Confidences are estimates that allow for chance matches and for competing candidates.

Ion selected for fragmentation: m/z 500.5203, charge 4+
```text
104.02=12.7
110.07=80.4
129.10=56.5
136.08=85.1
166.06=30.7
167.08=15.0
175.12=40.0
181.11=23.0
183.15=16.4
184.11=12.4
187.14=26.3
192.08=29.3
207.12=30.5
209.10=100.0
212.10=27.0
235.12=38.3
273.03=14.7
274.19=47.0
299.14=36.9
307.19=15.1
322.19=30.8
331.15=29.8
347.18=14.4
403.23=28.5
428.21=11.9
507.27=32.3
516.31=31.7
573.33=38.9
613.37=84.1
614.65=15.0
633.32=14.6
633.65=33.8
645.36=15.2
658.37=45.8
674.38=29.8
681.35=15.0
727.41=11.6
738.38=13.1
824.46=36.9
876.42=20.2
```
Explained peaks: imm H (110.07), y1 (175.12), a2 (181.11), internal PN-CO (184.11), internal HP-CO (207.12), b2 (209.10), internal PN (212.10), internal HP (235.12), y2 (274.19), y5²⁺ (307.19), b3 (322.19), y3 (403.23), b5 (507.27), y4 (516.31), y5 (613.37), y11-NH3²⁺ (633.32), y6 (727.41), y7 (824.46)
Ranked matches: {"AHLQGPLSHPHPNPIEVR": "secure, 99%"}
Mods: none
Chemical formula: C89H139N29O24
Calculated monoisotopic mass: 1998.0548 Da
Precursor mass error: -1.3 ppm
Explained intensity: 53%
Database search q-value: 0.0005
Protein match: WD repeat and FYVE domain-containing protein 3 (WDFY3, Q8IZQ1)
Precursor neutral mass: 1998.052 Da
Residues the ladder does not order: A1-H2, Q4-G5, P6-H11

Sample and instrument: The biological material was derived from Homo sapiens. Cleavage enzyme: trypsin. The fragmentation method was HCD, and the measurements were made on LTQ Orbitrap Velos.